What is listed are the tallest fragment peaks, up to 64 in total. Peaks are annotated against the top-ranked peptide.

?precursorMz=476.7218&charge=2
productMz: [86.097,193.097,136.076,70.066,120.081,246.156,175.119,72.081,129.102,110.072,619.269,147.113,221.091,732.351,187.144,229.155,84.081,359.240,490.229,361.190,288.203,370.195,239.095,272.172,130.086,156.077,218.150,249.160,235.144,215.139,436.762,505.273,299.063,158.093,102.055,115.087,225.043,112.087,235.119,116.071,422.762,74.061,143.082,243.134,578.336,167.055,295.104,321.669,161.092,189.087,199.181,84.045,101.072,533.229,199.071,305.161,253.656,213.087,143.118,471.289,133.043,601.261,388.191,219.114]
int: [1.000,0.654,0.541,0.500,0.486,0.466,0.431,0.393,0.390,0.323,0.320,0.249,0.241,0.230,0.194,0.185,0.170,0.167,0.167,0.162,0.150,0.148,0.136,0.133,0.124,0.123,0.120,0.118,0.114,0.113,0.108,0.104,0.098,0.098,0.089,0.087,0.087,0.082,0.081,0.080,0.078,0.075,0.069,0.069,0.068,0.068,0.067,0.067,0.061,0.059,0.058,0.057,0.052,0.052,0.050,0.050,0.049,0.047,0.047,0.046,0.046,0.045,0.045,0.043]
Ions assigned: 175.119 -> y1 +R, 246.156 -> y2 +A, 361.190 -> y3 +D, 490.229 -> y4 +E, 619.269 -> y5 +E, 732.351 -> y6 +L, 221.091 -> b2 +GY, 158.093 -> y1-NH3, 601.261 -> y5-H2O, 193.097 -> a2, 215.139 -> int. LE-CO, 243.134 -> int. LE, 84.045 -> E-H2O immonium, 86.097 -> L/I immonium, 102.055 -> E immonium, 112.087 -> R-NH3 immonium, 136.076 -> Y immonium
Top candidate: GYLEEDAR
Match probability: 99%
Modifications: none; Elemental formula: C40H61N11O16; Explained intensity: 44%; Bonds covered: 6 of 7; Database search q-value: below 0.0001; Residues the ladder does not order: G1-Y2

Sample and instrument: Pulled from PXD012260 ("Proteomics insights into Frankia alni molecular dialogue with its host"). Biological source: Frankia alni ACN14a. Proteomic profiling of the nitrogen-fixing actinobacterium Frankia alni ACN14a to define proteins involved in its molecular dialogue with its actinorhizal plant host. Conditions of this sample: strain: ACN14a. The protein sample was treated with trypsin for digestion. Acquired on Q Exactive.